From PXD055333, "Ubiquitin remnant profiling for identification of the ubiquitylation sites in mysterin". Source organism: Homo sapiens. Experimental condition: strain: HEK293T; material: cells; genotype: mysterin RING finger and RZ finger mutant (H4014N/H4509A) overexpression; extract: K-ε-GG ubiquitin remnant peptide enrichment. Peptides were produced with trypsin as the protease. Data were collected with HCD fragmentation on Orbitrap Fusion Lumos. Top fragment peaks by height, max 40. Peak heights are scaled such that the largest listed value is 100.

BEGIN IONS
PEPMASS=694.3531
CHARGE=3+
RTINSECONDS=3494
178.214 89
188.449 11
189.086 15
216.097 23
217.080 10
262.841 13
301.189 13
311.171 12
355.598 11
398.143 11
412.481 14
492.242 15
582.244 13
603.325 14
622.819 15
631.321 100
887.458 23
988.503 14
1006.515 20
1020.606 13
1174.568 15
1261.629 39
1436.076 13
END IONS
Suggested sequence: AGSLYLSGAPGTGK(+114.04)TAC(+57.02)LSR
How sure: tentative
Assigned peaks: 216.097 is b3, 311.171 is b4-H2O, 492.242 is b5, 631.321 is y11 2+, 988.503 is y8-H2O, 1006.515 is y8, 1261.629 is y11